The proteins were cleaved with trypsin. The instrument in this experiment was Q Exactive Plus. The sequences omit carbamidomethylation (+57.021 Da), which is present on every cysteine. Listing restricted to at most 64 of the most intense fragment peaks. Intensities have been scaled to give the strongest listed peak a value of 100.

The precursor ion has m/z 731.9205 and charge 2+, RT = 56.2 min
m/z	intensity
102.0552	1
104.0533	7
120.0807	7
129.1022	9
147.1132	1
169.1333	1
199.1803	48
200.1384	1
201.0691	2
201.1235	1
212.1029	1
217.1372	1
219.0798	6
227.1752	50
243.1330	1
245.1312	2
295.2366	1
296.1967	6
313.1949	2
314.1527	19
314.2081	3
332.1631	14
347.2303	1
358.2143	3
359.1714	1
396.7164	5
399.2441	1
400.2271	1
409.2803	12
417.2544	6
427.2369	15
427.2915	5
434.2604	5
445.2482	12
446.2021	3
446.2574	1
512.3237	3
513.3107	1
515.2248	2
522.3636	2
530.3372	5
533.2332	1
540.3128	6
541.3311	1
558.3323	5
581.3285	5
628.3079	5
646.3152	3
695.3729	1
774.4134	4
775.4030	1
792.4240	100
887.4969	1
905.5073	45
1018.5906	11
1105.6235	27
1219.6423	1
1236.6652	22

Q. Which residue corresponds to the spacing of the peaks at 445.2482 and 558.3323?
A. Difference 113.0841, in line with leucine or isoleucine (L/I) (residue mass 113.0841).

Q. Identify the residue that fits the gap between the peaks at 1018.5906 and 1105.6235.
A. The gap equals 87.0329 and corresponds to serine (S), which has a residue mass of 87.0320.

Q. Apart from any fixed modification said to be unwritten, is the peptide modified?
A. No modification to report.

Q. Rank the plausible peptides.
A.
1) LLMSIIPNFSSIK - 0.99

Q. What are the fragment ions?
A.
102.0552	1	unknown
104.0533	7	imm. M
120.0807	7	imm. F
129.1022	9	y(1)-H2O
147.1132	1	y(1)
169.1333	1	unknown
199.1803	48	a(2)
200.1384	1	unknown
201.0691	2	internal-MS-H2O
201.1235	1	internal-SI
212.1029	1	internal-PN
217.1372	1	internal-LM-CO
219.0798	6	internal-MS
227.1752	50	b(2)
243.1330	1	unknown
245.1312	2	internal-LM
295.2366	1	unknown
296.1967	6	internal-SII-H2O
313.1949	2	unknown
314.1527	19	internal-LMS-H2O
314.2081	3	internal-SII
332.1631	14	internal-LMS
347.2303	1	y(3)
358.2143	3	b(3)
359.1714	1	internal-PNF
396.7164	5	y(7)++
399.2441	1	unknown
400.2271	1	unknown
409.2803	12	unknown
417.2544	6	a(4)
427.2369	15	b(4)-H2O
427.2915	5	unknown
434.2604	5	y(4)
445.2482	12	b(4)
446.2021	3	internal-PNFS
446.2574	1	unknown
512.3237	3	unknown
513.3107	1	unknown
515.2248	2	unknown
522.3636	2	unknown
530.3372	5	a(5)
533.2332	1	internal-PNFSS
540.3128	6	unknown
541.3311	1	unknown
558.3323	5	b(5)
581.3285	5	y(5)
628.3079	5	unknown
646.3152	3	internal-PNFSSI
695.3729	1	y(6)
774.4134	4	y(7)-H2O
775.4030	1	y(7)-NH3
792.4240	100	y(7)
887.4969	1	y(8)-H2O
905.5073	45	y(8)
1018.5906	11	y(9)
1105.6235	27	y(10)
1219.6423	1	y(11)-NH3
1236.6652	22	y(11)

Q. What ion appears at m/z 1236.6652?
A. The signal at m/z 1236.6652 is annotated y(11): the last 11 residues (MSIIPNFSSIK), charge 1+.

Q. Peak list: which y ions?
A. y1, y3, y4, y5, y6, y7, y8, y9, y10 and y11.

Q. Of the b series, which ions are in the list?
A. b2, b3, b4 and b5.